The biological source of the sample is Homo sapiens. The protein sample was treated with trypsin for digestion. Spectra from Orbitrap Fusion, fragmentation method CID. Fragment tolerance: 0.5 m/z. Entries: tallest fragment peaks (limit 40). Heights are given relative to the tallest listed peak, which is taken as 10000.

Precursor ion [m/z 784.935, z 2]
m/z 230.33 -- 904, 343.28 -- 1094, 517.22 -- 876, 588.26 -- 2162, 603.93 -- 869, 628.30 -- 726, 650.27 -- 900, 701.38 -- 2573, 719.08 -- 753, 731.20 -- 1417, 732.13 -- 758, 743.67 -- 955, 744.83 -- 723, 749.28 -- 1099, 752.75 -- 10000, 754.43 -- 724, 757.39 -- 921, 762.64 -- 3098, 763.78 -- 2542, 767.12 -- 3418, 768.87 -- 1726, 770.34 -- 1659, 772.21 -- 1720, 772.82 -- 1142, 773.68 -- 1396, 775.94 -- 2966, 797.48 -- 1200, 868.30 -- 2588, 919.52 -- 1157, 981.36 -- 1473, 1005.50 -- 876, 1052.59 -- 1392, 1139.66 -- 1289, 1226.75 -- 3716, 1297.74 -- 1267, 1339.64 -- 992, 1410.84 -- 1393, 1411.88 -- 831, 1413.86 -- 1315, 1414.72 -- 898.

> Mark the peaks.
{"650.27": "y5", "797.48": "y6 +F", "868.30": "y7 +A", "981.36": "y8 +I", "1052.59": "y9 +A", "1139.66": "y10 +S", "1226.75": "y11 +S", "343.28": "b1 +(+229.16)-L", "517.22": "b3 +SS", "588.26": "b4 +A", "701.38": "b5 +I", "919.52": "b7 +AF", "1297.74": "b10 +TYN", "754.43": "b6-H2O", "775.94": "p-H2O^2+"}

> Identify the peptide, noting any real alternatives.
1. (+229.16)-LSSAIAFTYNPR: 99%